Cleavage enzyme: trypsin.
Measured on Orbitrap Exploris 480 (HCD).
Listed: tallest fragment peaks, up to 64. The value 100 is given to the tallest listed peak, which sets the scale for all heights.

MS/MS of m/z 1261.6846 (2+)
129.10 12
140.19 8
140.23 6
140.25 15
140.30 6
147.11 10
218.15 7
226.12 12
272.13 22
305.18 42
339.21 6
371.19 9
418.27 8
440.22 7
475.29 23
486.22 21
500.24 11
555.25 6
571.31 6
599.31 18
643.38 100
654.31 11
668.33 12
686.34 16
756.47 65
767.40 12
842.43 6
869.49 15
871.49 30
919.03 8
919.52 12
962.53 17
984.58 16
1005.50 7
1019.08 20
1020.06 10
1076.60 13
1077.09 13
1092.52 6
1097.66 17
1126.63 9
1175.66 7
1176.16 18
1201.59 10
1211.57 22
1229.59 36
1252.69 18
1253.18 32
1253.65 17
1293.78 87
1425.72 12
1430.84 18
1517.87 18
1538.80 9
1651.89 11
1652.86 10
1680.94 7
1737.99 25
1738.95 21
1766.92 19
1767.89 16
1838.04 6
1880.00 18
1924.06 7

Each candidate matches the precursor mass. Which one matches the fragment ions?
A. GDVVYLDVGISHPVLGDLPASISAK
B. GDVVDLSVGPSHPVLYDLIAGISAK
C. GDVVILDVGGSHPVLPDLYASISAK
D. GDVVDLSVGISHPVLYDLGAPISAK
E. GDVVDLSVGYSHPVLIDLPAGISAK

Which one? E, GDVVDLSVGYSHPVLIDLPAGISAK. b and y ions matched to peaks: 8 for A, 20 for B, 9 for C, 25 for D and 36 for E.

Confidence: 99%
Fragment ions: 129.10 is y1-H2O | 147.11 is y1 | 218.15 is y2 | 226.12 is internal-PAG | 272.13 is b3 | 305.18 is y3 | 339.21 is internal-LPAG | 371.19 is b4 | 418.27 is y4 | 475.29 is y5 | 486.22 is b5 | 571.31 is a6 | 599.31 is b6 | 643.38 is y7 | 668.33 is b7-H2O | 686.34 is b7 | 756.47 is y8 | 767.40 is b8-H2O | 842.43 is b9 | 869.49 is y17++ | 871.49 is y9 | 919.03 is y18++ | 962.53 is y19++ | 984.58 is y10 | 1005.50 is b10 | 1019.08 is y20++ | 1076.60 is y21++ | 1092.52 is b11 | 1097.66 is y11 | 1175.66 is y23++ | 1176.16 is y23++ isotope | 1201.59 is a12 | 1211.57 is b12-H2O | 1229.59 is b12 | 1252.69 is precursor-H2O++ | 1253.18 is precursor-NH3++ | 1293.78 is y13 | 1425.72 is b14 | 1430.84 is y14 | 1517.87 is y15 | 1538.80 is b15 | 1651.89 is b16 | 1680.94 is y16 | 1737.99 is y17 | 1766.92 is b17 | 1880.00 is b18 | 1924.06 is y19